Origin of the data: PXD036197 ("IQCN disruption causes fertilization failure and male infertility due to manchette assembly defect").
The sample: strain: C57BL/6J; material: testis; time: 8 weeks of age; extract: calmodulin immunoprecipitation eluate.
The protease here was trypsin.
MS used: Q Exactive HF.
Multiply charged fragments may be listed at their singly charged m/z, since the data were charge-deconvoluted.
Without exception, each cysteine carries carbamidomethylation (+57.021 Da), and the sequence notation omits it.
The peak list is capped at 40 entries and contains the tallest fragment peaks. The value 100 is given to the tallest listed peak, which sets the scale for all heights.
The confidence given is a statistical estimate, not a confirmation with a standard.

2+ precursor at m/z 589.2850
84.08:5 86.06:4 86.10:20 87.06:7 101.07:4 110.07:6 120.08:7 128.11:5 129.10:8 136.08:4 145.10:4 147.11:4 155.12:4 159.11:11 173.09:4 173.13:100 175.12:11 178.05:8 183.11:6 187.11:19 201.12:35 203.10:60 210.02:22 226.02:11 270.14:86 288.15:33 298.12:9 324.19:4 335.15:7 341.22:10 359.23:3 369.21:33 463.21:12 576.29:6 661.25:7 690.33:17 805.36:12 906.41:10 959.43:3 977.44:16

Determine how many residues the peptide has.
Residues: 10.

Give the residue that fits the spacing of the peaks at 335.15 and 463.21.
That is a gap of 128.06, so it matches glutamine (Q) (residue mass 128.06).

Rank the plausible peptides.
SIATDNLQCR, probability 99%

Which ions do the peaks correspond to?
imm. L/I 86.10, imm. N 87.06, imm. Q 101.07, AT-28 internal 145.10, AT internal 173.09, a2 173.13, y1 175.12, b2-18 183.11, b2 201.12, y2 335.15, y3 463.21, y4 576.29, y5 690.33, y6 805.36, y7 906.41, y8-18 959.43, y8 977.44

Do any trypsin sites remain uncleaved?
Missed cleavages: none.

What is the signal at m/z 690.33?
The peak at m/z 690.33 is the ion y5, which here means the last 5 residues (NLQCR), charge 1+.

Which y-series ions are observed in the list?
y1, y2, y3, y4, y5, y6, y7 and y8.

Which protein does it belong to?
Tektin-4 (Tekt4, Q149S1), residues 150 to 159.